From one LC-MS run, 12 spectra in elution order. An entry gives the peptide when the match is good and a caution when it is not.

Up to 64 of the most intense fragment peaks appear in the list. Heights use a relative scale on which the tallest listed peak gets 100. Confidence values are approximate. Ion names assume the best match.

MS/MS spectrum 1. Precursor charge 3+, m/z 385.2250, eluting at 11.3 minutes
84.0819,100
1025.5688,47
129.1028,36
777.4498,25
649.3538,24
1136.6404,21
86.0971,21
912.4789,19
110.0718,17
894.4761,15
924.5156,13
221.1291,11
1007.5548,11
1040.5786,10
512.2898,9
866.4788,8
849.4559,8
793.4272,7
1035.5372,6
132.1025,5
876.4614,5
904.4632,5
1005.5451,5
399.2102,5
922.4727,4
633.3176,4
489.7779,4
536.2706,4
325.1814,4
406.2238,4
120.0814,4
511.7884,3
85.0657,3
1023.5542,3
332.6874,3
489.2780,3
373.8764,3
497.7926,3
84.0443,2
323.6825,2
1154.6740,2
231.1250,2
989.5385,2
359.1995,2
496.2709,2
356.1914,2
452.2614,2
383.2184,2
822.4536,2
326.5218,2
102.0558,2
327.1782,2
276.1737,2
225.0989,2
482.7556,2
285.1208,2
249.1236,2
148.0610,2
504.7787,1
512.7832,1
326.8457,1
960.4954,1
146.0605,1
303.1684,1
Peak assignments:
mz,ion
84.0819,imm(K-NH3)
86.0971,imm(L/I)
110.0718,imm(H)
120.0814,imm(F)
132.1025,y1
325.1814,y5++
356.1914,y3
504.7787,y8-NH3++
511.7884,b8++
512.2898,y4
649.3538,y5
777.4498,y6
924.5156,y7
1005.5451,b8-NH3
1007.5548,y8-H2O
1025.5688,y8
Candidate peptides:
1) KTFKHRSHL [99%]

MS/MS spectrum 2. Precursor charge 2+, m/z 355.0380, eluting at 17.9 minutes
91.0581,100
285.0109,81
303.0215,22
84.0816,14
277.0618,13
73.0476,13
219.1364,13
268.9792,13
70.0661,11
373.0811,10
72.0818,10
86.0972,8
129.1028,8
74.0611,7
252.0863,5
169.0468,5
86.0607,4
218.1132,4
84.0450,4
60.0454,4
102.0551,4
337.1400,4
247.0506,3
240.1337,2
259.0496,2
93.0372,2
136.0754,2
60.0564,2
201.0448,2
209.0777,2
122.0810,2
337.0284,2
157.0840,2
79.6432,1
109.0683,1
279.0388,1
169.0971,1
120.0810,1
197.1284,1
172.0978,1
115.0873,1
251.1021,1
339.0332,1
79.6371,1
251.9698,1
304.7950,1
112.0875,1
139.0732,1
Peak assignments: no assignments
Candidate peptides: unknown

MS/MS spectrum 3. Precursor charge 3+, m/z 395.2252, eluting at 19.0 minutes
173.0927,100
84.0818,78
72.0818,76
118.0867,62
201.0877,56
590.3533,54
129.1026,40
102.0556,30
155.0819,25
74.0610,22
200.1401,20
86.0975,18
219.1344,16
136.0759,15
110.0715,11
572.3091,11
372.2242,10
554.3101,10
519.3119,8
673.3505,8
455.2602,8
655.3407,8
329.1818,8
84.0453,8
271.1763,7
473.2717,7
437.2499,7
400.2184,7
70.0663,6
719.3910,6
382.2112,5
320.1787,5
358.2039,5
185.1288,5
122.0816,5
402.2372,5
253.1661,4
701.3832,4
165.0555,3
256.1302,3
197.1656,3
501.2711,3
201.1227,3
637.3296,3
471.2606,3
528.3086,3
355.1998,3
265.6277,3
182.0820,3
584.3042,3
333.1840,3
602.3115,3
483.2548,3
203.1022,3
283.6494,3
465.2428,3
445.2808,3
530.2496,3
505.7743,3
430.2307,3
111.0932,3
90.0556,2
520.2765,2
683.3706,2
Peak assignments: no assignments
Candidate peptides: unknown
A peptide near this m/z would explain some peaks: AEAKATTV, 2+, precursor 395.72. Ions: y1 118.0867, b2 201.0877, y2 219.1344, y3 320.1787, b4 400.2184, y5 519.3119, y6 590.3533, b7 673.3505, y7 719.3910

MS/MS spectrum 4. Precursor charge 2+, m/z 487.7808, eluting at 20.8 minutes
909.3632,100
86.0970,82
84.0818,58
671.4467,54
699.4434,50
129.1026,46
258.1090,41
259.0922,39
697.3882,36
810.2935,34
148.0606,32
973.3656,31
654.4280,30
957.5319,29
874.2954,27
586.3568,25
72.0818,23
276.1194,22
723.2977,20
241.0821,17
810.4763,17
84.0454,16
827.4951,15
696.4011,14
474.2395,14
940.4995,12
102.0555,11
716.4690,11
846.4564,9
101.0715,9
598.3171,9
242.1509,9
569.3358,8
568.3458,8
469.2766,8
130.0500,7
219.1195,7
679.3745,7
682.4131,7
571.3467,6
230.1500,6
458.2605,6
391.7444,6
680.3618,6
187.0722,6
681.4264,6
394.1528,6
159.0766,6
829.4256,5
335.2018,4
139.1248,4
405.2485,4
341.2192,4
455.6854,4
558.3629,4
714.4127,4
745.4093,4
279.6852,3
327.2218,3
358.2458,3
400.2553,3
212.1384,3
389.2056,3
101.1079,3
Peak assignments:
mz,ion
72.0818,imm(V)
84.0454,imm(E-H2O)
84.0818,imm(K-NH3)
86.0970,imm(L/I)
101.0715,imm(Q)
101.1079,a1
102.0555,imm(E)
130.0500,y1-H2O
148.0606,y1
212.1384,b2-H2O
230.1500,b2
258.1090,y2-H2O
259.0922,y2-NH3
276.1194,y2
341.2192,b3-NH3
358.2458,b3
389.2056,y3
405.2485,b7-H2O++
458.2605,internal TKEV
469.2766,b4-H2O
558.3629,a5
568.3458,b5-H2O
569.3358,b5-NH3
586.3568,b5
671.4467,a6
681.4264,b6-H2O
682.4131,b6-NH3
699.4434,b6
745.4093,y6
810.4763,b7-NH3
827.4951,b7
829.4256,y7-NH3
846.4564,y7
Candidate peptides:
1) KTKEVIQE [55%]
2) KTKEVLQE [40%]
The sequence fits with Ile and with Leu.

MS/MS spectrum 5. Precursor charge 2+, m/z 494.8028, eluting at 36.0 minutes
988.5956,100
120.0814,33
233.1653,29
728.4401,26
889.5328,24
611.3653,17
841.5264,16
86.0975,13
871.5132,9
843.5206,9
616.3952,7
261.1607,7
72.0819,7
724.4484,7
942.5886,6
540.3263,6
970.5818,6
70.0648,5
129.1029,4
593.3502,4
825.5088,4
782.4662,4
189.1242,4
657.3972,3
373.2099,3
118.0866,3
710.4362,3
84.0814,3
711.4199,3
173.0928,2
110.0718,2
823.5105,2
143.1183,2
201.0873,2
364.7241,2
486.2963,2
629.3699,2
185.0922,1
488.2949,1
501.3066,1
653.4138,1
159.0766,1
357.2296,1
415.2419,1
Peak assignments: no assignments
Candidate peptides: unidentified

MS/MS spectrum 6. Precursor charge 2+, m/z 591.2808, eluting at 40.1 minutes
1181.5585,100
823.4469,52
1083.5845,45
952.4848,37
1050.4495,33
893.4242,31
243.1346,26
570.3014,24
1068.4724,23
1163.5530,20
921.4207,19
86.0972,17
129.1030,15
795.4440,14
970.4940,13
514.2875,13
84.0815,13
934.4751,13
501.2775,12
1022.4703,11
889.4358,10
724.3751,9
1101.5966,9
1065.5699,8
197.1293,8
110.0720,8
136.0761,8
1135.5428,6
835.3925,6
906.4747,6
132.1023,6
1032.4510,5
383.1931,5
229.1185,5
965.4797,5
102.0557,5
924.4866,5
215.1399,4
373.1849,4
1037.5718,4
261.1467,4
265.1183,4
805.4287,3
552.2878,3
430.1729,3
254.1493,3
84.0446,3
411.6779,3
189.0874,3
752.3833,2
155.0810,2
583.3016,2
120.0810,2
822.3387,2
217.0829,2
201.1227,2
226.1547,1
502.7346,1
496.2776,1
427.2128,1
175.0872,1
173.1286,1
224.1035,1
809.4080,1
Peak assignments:
mz,ion
84.0446,imm(E-H2O)
84.0815,imm(K-NH3)
86.0972,imm(L/I)
102.0557,imm(E)
110.0720,imm(H)
120.0810,imm(F)
132.1023,y1
136.0761,imm(Y)
243.1346,y2-H2O
261.1467,y2
265.1183,a2
430.1729,b3
752.3833,y6
889.4358,y7
921.4207,b7
1032.4510,b8-H2O
1050.4495,b8
Candidate peptides:
1) YEHFKSEEI [40%]

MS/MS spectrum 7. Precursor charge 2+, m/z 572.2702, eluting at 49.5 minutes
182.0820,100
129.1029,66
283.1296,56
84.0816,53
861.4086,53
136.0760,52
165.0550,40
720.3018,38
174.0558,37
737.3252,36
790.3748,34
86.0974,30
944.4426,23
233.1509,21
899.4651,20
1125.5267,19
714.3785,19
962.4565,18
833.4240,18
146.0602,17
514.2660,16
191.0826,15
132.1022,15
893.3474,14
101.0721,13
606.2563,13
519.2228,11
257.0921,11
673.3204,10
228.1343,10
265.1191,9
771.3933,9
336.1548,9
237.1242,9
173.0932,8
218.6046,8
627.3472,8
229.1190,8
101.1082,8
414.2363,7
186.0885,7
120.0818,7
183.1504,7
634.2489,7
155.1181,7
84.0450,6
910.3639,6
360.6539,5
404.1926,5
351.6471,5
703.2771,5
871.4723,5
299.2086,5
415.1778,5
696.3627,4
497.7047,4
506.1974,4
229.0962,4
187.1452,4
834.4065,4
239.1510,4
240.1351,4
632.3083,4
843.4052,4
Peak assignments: no assignments
Candidate peptides: none found

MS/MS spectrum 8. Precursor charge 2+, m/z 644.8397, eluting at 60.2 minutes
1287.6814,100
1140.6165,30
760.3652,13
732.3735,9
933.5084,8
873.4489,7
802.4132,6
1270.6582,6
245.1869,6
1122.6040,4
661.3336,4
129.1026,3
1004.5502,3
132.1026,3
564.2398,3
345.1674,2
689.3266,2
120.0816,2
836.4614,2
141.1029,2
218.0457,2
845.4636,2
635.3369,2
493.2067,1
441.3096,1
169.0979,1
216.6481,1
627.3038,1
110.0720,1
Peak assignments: no assignments
Candidate peptides: not identified

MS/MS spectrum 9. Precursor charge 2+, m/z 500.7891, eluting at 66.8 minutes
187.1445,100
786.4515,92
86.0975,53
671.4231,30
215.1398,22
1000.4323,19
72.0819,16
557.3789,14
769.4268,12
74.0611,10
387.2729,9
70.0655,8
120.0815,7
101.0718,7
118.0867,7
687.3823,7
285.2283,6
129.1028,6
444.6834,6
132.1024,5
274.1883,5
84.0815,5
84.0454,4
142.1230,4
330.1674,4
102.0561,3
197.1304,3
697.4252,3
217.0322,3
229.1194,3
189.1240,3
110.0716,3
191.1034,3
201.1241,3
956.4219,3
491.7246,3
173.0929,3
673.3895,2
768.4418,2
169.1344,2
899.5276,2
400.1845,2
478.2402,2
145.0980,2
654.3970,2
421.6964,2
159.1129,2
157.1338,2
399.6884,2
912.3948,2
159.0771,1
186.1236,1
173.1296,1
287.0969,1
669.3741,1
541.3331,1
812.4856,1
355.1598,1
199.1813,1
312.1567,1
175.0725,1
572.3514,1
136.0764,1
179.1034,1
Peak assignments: no assignments
Candidate peptides: none found

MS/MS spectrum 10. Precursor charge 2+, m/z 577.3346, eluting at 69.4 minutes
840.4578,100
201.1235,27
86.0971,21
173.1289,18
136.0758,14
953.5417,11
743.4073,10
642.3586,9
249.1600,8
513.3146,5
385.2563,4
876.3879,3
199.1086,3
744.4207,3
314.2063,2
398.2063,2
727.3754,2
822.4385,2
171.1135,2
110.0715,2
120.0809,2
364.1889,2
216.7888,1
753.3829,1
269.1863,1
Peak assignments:
mz,ion
86.0971,imm(L/I)
171.1135,internal PT-CO
173.1289,a2
199.1086,internal PT
201.1235,b2
314.2063,b3
385.2563,y3
513.3146,y4
642.3586,y5
743.4073,y6
840.4578,y7
953.5417,y8
Candidate peptides:
1) SLLPTEQPRL [98%]

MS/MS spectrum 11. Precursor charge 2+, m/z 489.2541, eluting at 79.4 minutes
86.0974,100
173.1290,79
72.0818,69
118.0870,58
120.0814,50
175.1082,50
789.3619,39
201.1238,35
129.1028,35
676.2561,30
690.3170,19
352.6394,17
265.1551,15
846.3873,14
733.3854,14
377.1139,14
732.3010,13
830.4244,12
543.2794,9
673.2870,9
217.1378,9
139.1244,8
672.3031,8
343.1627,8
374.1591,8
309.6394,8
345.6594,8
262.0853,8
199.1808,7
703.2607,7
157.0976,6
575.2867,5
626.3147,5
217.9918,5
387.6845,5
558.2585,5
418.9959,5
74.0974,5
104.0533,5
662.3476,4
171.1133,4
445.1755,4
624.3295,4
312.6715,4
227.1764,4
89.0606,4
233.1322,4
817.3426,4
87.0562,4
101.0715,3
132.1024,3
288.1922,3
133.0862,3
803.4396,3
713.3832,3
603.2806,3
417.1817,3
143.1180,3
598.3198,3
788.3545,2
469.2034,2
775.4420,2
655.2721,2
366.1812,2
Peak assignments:
mz,ion
72.0818,imm(V)
86.0974,imm(L/I)
87.0562,imm(N)
104.0533,imm(M)
118.0870,y1
143.1180,internal IG-CO
157.0976,y2-H2O
171.1133,internal IG
173.1290,a2
175.1082,y2
199.1808,internal LL-CO
201.1238,b2
227.1764,internal LL
262.0853,internal NM(ox)
288.1922,y3
343.1627,internal LDN
377.1139,internal DNM(ox)
543.2794,b5
626.3147,b6-CH4SO
672.3031,b6-H2O
673.2870,b6-NH3
690.3170,b6
713.3832,y7-CH4SO
Candidate peptides:
1) SLLDNM(ox)IGV [90%]

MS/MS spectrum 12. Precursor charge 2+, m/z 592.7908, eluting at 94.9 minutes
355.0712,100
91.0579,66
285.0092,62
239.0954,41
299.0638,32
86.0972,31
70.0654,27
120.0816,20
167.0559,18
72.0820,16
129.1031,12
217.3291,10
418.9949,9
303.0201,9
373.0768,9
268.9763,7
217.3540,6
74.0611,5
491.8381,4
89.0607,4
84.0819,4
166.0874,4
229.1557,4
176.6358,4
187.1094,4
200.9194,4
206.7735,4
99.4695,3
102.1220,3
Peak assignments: no assignments
Candidate peptides: unknown

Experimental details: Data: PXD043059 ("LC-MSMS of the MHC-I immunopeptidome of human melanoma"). Organism: Homo sapiens. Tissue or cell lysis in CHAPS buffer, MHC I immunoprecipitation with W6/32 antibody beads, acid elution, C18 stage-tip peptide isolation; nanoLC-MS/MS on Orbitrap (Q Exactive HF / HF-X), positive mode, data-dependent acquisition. The workflow contained no protease digestion step.